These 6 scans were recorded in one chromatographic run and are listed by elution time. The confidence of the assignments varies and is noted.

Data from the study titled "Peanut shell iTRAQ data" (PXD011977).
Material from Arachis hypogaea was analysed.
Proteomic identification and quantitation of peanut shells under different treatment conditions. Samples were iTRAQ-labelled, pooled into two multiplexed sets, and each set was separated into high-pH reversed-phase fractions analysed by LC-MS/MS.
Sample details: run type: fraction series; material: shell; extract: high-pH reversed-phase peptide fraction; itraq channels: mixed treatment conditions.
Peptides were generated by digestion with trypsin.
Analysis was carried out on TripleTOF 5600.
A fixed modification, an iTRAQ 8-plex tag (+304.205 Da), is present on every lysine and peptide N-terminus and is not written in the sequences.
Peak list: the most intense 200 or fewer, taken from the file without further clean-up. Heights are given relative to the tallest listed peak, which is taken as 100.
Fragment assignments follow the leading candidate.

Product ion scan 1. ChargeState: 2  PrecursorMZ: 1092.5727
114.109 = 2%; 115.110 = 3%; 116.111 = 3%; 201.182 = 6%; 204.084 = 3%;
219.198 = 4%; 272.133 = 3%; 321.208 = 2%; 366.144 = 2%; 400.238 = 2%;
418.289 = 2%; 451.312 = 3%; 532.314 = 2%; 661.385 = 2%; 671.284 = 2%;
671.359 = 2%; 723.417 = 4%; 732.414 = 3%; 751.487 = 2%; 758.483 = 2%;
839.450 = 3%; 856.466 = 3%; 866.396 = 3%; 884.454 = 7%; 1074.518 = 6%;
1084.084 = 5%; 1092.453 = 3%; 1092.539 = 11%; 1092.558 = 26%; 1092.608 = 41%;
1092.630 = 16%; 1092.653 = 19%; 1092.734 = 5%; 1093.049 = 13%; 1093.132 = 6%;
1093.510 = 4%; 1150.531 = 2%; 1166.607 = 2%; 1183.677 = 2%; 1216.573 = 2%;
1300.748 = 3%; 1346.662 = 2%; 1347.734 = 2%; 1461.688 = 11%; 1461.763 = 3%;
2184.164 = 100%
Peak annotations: no ion series assigned
Candidate: no reliable match

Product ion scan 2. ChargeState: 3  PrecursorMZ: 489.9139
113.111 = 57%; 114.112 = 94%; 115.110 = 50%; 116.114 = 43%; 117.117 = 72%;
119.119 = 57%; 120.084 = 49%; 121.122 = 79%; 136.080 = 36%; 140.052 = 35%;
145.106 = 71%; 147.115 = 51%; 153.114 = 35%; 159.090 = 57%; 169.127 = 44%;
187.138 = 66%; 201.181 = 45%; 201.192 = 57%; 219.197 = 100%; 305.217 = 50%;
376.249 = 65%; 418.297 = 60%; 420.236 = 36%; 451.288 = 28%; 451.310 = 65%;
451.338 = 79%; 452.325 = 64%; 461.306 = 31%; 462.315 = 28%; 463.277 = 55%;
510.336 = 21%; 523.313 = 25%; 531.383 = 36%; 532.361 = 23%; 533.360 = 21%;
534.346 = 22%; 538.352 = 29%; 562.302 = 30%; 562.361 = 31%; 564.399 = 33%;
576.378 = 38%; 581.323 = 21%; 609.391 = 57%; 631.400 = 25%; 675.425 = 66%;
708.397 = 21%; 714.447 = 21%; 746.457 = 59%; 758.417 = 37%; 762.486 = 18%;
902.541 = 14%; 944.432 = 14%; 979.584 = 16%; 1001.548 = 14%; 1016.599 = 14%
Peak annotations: no ion series assigned
Candidate: unknown

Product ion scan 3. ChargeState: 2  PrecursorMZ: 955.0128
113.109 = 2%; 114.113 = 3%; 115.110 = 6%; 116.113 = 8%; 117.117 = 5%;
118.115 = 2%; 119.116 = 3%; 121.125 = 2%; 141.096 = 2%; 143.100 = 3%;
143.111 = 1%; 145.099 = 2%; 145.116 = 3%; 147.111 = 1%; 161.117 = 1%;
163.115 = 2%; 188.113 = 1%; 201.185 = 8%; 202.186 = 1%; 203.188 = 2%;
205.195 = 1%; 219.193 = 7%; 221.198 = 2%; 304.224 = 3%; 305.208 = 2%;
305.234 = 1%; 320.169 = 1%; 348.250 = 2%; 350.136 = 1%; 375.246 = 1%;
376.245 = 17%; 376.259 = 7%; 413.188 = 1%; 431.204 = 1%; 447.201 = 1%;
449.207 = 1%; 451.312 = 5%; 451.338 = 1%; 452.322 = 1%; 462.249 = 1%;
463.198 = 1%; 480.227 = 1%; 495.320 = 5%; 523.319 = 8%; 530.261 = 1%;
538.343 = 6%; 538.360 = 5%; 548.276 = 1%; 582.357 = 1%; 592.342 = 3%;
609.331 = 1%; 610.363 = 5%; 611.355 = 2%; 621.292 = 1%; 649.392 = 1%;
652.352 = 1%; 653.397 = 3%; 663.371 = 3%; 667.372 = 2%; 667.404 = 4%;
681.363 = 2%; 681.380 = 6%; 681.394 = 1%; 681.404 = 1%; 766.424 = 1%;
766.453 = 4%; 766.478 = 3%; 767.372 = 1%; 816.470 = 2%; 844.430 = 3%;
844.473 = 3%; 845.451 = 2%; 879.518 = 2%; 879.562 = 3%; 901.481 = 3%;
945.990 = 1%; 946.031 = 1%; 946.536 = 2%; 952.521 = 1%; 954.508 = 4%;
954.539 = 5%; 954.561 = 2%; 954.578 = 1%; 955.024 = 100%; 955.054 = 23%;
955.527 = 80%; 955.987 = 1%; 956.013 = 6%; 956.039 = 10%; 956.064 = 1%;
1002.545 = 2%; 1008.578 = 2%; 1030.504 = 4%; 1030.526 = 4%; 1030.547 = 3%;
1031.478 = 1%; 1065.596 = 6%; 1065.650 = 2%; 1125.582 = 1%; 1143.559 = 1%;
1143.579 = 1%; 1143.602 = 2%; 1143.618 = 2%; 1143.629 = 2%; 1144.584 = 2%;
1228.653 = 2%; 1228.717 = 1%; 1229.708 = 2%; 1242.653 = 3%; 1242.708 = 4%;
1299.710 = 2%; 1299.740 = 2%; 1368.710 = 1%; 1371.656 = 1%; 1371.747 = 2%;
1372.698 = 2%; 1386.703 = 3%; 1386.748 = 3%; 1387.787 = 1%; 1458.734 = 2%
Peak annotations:
y1 +K: 451.312
y2 +S: 538.343
y3 +E: 667.404
y4 +V: 766.453
y5 +I: 879.562
y6 +E: 1008.578
y7 +G: 1065.596
y8 +Y: 1228.653
y9 +A: 1299.710
y10 +S: 1386.748
b1 +A: 376.245
b2 +F: 523.319
b4 +SA: 681.394
b5 +Y: 844.430
b6 +G: 901.481
b7 +E: 1030.504
b8 +I: 1143.602
b9 +V: 1242.653
b11 +ES: 1458.734
y3-H2O: 649.392
y10-H2O: 1368.710
b3-H2O: 592.342
b4-H2O: 663.371
b8-H2O: 1125.582
a1: 348.250
a2: 495.320
a3: 582.357
precursor-H2O 2+: 946.031
precursor 2+: 955.024
intact tag: 305.208
reporter ion: 113.109
reporter ion: 114.113
reporter ion: 115.110
reporter ion: 116.113
reporter ion: 117.117
reporter ion: 118.115
reporter ion: 119.116
precursor-H2O 2+ iso1: 946.536
precursor 2+ iso1: 955.527
Candidate: AFSAYGEIVESK
Reliability: confident, 99%
Molecular formula: C73[13C]14H137N19[15N]2O26
Calculated monoisotopic mass: 1908.0454 Da
Precursor mass error: -18.0 ppm
Stretches of unproven order: none

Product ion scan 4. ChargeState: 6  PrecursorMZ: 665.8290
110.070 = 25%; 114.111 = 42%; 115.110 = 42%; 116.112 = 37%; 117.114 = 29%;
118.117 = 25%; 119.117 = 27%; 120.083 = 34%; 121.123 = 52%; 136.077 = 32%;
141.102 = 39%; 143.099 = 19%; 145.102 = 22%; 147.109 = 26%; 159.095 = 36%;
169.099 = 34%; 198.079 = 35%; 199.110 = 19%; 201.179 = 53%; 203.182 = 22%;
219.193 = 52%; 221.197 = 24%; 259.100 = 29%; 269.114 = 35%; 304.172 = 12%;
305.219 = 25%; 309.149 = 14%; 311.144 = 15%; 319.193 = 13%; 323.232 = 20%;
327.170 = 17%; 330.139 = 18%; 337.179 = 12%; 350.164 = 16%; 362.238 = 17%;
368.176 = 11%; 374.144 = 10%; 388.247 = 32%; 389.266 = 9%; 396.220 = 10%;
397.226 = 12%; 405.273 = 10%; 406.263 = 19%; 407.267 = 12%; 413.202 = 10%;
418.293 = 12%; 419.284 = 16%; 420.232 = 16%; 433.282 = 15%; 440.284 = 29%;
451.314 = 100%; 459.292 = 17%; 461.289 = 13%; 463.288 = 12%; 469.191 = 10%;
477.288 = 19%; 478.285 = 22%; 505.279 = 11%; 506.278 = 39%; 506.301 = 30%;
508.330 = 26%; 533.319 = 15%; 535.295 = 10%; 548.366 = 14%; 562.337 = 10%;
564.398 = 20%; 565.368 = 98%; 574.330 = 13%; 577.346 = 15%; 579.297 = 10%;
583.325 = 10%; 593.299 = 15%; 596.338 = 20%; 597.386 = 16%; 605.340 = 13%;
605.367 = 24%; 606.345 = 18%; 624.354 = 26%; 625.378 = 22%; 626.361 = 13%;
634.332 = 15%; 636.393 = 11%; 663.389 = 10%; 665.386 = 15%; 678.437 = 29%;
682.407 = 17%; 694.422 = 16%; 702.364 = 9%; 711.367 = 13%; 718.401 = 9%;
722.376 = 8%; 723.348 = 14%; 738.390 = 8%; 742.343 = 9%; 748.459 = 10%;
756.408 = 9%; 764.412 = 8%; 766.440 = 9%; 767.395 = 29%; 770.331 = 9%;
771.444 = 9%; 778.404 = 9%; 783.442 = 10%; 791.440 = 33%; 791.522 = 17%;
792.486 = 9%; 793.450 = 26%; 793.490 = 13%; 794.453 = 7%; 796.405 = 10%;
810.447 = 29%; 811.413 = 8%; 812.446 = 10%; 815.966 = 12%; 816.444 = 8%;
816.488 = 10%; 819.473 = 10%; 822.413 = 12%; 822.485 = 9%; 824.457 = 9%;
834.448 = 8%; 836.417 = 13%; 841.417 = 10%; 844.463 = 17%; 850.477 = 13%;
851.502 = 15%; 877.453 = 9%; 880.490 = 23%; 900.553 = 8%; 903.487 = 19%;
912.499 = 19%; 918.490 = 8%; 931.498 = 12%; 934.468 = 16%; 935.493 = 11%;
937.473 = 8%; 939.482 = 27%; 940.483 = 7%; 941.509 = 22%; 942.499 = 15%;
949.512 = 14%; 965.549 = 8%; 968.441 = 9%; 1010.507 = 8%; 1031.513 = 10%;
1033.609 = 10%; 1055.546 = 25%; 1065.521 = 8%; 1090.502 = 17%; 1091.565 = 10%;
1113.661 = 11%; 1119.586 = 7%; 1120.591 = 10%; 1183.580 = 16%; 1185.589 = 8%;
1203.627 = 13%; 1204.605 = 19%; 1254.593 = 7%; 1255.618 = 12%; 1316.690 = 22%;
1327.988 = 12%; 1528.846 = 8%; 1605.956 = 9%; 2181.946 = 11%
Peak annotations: no ion series assigned
Candidate: unknown

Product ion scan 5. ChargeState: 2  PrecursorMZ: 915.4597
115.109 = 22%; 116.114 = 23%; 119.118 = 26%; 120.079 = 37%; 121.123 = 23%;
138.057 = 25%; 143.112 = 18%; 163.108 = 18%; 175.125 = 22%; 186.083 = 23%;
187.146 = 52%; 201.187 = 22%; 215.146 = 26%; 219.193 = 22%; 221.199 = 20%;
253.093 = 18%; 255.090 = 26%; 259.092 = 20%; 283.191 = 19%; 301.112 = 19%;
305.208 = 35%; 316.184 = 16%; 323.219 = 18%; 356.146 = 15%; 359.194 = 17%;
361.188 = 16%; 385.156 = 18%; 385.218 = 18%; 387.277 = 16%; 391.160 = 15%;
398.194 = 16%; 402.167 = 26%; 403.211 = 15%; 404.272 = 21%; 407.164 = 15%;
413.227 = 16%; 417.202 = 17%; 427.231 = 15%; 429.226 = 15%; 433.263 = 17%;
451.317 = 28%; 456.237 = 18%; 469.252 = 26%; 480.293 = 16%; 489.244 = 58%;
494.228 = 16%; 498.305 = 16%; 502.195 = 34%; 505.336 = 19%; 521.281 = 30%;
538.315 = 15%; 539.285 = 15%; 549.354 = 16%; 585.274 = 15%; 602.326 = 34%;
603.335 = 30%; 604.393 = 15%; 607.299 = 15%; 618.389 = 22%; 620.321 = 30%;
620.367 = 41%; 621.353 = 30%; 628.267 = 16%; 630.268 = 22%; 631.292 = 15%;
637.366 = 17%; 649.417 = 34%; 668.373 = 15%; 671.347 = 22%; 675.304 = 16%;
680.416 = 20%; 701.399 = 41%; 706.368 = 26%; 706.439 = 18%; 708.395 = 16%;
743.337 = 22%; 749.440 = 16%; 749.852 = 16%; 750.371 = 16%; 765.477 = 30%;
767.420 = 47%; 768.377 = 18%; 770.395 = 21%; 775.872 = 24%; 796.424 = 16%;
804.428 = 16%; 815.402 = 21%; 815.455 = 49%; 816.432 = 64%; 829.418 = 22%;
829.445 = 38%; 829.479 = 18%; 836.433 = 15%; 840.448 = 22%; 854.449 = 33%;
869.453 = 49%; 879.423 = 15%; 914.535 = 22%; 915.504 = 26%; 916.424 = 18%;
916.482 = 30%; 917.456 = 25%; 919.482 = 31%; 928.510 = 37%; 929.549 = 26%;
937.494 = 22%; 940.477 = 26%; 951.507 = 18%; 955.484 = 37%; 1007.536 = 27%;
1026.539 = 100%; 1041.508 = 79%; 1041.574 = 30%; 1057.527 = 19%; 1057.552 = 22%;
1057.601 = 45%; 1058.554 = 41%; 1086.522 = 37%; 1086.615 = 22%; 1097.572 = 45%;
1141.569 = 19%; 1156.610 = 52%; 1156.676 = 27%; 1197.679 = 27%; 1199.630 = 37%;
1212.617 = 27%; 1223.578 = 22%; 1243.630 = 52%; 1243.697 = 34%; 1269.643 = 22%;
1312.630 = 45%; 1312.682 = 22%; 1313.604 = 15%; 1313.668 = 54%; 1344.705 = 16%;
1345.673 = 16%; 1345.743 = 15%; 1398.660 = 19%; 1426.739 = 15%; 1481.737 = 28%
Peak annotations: no ion series assigned
Candidate: no reliable match
A peptide near this m/z would explain some peaks: SEVFSTAADGQTSVEINVLQGER (3+, m/z 914.45): y4 489.244, y5 602.326, y6 701.399, b4 767.420, b7 1026.539, b8 1097.572, y12 1344.705

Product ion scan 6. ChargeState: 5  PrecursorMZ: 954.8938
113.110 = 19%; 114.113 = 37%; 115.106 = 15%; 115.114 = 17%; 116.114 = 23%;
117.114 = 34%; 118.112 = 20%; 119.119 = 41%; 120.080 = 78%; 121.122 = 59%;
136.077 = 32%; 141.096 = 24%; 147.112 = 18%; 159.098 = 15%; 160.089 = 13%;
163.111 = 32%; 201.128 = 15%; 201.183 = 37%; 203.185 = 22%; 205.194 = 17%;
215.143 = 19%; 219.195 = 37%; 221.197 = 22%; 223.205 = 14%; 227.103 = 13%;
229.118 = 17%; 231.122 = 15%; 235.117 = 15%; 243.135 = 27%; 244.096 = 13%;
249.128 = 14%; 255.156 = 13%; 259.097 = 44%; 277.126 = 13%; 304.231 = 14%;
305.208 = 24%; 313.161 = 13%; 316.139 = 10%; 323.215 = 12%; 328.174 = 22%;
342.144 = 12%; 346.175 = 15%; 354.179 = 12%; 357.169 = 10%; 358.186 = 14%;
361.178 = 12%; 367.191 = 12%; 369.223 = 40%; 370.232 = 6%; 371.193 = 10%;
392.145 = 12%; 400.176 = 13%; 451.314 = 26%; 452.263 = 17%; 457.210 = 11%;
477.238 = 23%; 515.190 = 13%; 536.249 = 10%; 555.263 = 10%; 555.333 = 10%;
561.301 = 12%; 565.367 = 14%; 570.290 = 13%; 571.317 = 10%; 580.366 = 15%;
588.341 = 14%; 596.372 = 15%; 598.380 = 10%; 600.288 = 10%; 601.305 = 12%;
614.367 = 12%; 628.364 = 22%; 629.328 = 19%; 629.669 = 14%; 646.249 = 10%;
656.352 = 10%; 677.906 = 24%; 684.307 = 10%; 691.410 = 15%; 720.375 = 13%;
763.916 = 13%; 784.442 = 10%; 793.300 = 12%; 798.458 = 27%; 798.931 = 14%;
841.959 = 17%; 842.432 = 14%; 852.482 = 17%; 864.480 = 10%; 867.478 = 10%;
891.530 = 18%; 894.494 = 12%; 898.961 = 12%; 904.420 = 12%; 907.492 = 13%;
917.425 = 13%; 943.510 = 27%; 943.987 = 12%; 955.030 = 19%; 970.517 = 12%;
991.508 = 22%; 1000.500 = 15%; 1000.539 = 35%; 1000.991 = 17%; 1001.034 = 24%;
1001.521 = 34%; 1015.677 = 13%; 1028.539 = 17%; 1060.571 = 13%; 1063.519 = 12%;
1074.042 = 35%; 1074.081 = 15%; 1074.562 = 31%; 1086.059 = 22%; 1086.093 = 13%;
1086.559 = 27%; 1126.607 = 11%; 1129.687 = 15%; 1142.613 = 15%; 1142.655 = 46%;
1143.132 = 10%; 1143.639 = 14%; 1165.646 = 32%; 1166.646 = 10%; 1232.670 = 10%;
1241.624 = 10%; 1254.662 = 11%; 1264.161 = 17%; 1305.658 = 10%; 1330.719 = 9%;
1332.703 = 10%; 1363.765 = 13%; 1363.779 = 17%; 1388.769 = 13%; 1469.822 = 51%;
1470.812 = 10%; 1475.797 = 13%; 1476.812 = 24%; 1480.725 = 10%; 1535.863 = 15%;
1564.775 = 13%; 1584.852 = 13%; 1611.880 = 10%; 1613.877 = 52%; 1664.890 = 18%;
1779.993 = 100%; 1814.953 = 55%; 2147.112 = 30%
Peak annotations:
y1 +K: 451.314
y7: 1129.687
y9 +SF: 1363.779
b4: 1142.655
b5 2+ +L: 628.364
b6 2+ +V: 677.906
b7 +D: 1469.822
b8 2+ +G: 763.916
b9 +S: 1613.877
b11 +SN: 1814.953
b9-NH3 2+: 798.931
b10-H2O 2+: 841.959
b10-NH3 2+: 842.432
b11-H2O 2+: 898.961
b21-H2O 2+: 1480.725
intact tag: 305.208
reporter ion: 113.110
reporter ion: 114.113
reporter ion: 115.106
reporter ion: 115.114
reporter ion: 116.114
reporter ion: 117.114
reporter ion: 118.112
reporter ion: 119.119
reporter ion: 121.122
Candidate: FKEELVDGSSNGNFVLELDFEPFNASFPRPTLNK
Reliability: fairly confident, 90%
Molecular formula: C197[13C]21H333N52[15N]3O64
Calculated monoisotopic mass: 4769.5109 Da
Precursor mass error: -16.4 ppm
Stretches of unproven order: F1-E4, S10-N11, G12-A25, S26-F27, P28-N33